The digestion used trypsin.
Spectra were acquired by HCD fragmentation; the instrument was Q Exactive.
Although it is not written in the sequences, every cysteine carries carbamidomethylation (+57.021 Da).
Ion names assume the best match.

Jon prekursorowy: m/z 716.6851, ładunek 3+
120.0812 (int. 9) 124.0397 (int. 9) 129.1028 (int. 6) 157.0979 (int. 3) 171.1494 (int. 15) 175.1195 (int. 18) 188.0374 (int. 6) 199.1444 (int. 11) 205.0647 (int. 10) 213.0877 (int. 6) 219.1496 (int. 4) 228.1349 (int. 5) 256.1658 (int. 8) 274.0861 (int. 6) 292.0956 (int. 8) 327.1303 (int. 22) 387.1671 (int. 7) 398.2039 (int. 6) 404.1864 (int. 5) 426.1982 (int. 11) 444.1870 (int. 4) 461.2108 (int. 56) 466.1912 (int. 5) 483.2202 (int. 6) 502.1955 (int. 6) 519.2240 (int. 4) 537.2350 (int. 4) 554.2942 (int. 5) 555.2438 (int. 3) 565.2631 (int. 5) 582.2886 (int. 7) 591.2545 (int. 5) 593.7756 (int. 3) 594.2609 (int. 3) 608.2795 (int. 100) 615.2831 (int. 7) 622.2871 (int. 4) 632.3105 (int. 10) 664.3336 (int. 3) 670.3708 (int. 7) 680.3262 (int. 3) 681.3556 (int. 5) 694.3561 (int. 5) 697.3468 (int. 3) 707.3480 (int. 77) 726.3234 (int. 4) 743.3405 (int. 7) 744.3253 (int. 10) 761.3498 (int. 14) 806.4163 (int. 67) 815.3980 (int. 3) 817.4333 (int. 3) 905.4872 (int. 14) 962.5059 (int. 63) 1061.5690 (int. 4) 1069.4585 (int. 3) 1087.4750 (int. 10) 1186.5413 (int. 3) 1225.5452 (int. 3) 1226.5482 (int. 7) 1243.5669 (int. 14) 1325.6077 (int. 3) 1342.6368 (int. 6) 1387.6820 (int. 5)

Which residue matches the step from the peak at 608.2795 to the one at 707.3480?
The two peaks differ by 99.0685; this matches valine (V), residue mass 99.0684.

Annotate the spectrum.
120.0812 -> imm F, 129.1028 -> internal VG-28, 157.0979 -> internal VG, 171.1494 -> internal VV-28, 175.1195 -> y1, 199.1444 -> internal VV, 205.0647 -> b2, 213.0877 -> internal PD, 228.1349 -> internal LN, 256.1658 -> internal VGV, 274.0861 -> b3-18, 292.0956 -> b3, 327.1303 -> internal PDN, 387.1671 -> b4-18, 404.1864 -> y3, 426.1982 -> internal PDNV, 444.1870 -> y4-17, 461.2108 -> y4, 483.2202 -> internal PDNVG, 502.1955 -> b5-17, 519.2240 -> b5, 582.2886 -> internal PDNVGV, 591.2545 -> y5-17, 608.2795 -> y5, 615.2831 -> b6-17, 632.3105 -> b6, 694.3561 -> y13^2+, 707.3480 -> y6, 743.3405 -> b7-18, 744.3253 -> b7-17, 761.3498 -> b7, 806.4163 -> y7, 905.4872 -> y8, 962.5059 -> y9, 1061.5690 -> y10, 1069.4585 -> b10-18, 1087.4750 -> b10, 1186.5413 -> b11, 1225.5452 -> b12-18, 1226.5482 -> b12-17, 1243.5669 -> b12, 1325.6077 -> b13-17, 1342.6368 -> b13

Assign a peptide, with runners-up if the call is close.
GM[+15.9949]SLNLEPDNVGVVVFGNDR [0.99]

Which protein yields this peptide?
ATP synthase subunit alpha (ATP5F1AW, A0A8V0YK12, Gallus gallus), residues 104 to 123 (shared; other genes: 3).